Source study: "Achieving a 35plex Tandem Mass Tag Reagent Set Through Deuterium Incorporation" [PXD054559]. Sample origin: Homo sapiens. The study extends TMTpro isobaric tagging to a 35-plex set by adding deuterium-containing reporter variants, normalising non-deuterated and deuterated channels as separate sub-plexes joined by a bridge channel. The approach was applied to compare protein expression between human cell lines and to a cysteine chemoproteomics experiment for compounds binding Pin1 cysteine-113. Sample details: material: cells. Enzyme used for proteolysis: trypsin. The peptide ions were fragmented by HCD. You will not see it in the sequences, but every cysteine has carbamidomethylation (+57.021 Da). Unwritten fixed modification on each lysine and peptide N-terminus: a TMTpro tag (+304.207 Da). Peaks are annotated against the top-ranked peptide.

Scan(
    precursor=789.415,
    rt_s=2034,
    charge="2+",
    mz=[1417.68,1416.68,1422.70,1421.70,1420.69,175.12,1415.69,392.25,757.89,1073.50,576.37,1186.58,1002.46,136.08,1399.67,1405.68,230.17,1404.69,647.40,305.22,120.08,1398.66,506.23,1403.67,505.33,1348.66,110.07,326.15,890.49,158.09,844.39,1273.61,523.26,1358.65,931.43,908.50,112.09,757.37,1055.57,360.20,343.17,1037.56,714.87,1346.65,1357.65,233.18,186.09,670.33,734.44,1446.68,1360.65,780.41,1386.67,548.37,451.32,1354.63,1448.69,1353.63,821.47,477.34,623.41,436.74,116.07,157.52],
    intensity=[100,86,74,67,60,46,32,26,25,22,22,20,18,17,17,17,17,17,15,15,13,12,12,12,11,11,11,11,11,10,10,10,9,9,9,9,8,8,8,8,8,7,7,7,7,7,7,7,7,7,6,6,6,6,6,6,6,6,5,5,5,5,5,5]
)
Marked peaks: 175.12 = y1, 360.20 = y3, 523.26 = y4, 670.33 = y5, 757.37 = y6, 844.39 = y7, 931.43 = y8, 1002.46 = y9, 1073.50 = y10, 1186.58 = y11, 392.25 = b1, 505.33 = b2, 576.37 = b3, 647.40 = b4, 734.44 = b5, 821.47 = b6, 908.50 = b7, 1055.57 = b8, 158.09 = y1-NH3, 343.17 = y3-NH3, 506.23 = y4-NH3, 890.49 = b7-H2O, 1037.56 = b8-H2O, 1386.67 = b11-NH3, 477.34 = a2, 548.37 = a3, 780.41 = p-H2O²⁺, 112.09 = immonium R-NH3, 120.08 = immonium F, 136.08 = immonium Y, 305.22 = cleaved tag
Putative IDs:
  SLAASSSFYGQR (99%)
Theoretical neutral mass: 1576.8170 Da | Explained intensity: 36% | Bonds covered: 10 of 11 | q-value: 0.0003 | Precursor neutral mass: 1576.815 Da